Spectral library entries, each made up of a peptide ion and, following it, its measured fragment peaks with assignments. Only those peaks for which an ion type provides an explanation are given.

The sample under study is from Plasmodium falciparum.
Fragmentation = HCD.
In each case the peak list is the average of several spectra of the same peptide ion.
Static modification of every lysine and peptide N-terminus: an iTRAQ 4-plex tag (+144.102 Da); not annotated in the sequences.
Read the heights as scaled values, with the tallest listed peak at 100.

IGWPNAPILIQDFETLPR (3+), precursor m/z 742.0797
peak 145.109 / 37 (cleaved tag)
peak 272.173 / 39 (y2+)
peak 501.293 / 63 (b3+)
peak 712.391 / 33 (b5+)
peak 762.411 / 60 (y6+)
peak 783.428 / 100 (b6+)
peak 877.443 / 56 (y7+)
peak 993.563 / 44 (b8+)
peak 1005.498 / 50 (y8+)
peak 1118.581 / 30 (y9+)
Reliability: very strong

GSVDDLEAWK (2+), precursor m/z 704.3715
peak 145.109 / 13 (cleaved tag)
peak 159.092 / 9 (immonium W)
peak 174.135 / 7 (a1+)
peak 202.131 / 11 (b1+)
peak 261.168 / 7 (a2+)
peak 289.161 / 11 (b2+)
peak 291.214 / 56 (y1+)
peak 360.235 / 19 (a3+)
peak 370.220 / 4 (b3-H2O+)
peak 388.230 / 18 (b3+)
peak 460.267 / 2 (y2-NH3+)
peak 477.294 / 57 (y2+)
peak 503.258 / 72 (b4+)
peak 548.331 / 59 (y3+)
peak 600.275 / 4 (b5-H2O+)
peak 618.285 / 100 (b5+)
peak 659.363 / 8 (y4-H2O+)
peak 677.374 / 27 (y4+)
peak 695.365 / 24 (p-H2O++)
peak 731.369 / 23 (b6+)
peak 790.457 / 43 (y5+)
peak 832.415 / 4 (a7+)
peak 860.412 / 34 (b7+)
peak 905.485 / 36 (y6+)
peak 913.436 / 3 (b8-H2O+)
peak 931.448 / 29 (b8+)
peak 1020.513 / 24 (y7+)
Reliability: very strong

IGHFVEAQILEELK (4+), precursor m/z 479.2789
peak 145.108 / 11 (cleaved tag)
peak 200.103 / 6 (AQ internal)
peak 215.139 / 6 (LE-CO internal)
peak 229.118 / 4 (VE internal)
peak 243.134 / 5 (LE internal)
peak 291.215 / 100 (y1+)
peak 300.175 / 34 (b4++)
peak 349.709 / 23 (b5++)
peak 404.300 / 50 (y2+)
peak 414.231 / 57 (b6++)
peak 424.280 / 10 (a3+)
peak 449.750 / 37 (b7++)
peak 452.275 / 32 (b3+)
peak 513.779 / 15 (b8++)
peak 515.332 / 11 (y3-H2O+)
peak 533.343 / 11 (y3+)
peak 571.349 / 8 (a4+)
peak 599.344 / 21 (b4+)
peak 644.375 / 9 (y4-H2O+)
peak 662.386 / 14 (y4+)
peak 698.412 / 10 (b5+)
peak 827.455 / 9 (b6+)
peak 898.492 / 8 (b7+)
peak 1026.551 / 6 (b8+)
Reliability: very strong

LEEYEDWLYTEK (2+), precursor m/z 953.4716
peak 102.055 / 8 (immonium E)
peak 136.076 / 61 (immonium Y)
peak 145.109 / 66 (cleaved tag)
peak 159.092 / 14 (immonium W)
peak 230.199 / 17 (a1+)
peak 258.194 / 29 (b1+)
peak 291.216 / 100 (y1+)
peak 359.242 / 7 (a2+)
peak 387.238 / 19 (b2+)
peak 402.249 / 14 (y2-H2O+)
peak 420.259 / 28 (y2+)
peak 516.281 / 47 (b3+)
peak 521.307 / 44 (y3+)
peak 651.350 / 10 (a4+)
peak 679.345 / 16 (b4+)
peak 684.372 / 44 (y4+)
peak 797.455 / 18 (y5+)
peak 808.389 / 16 (b5+)
peak 923.413 / 51 (b6+)
peak 983.538 / 22 (y6+)
peak 1081.495 / 9 (a7+)
peak 1098.561 / 9 (y7+)
peak 1109.492 / 12 (b7+)
Reliability: very strong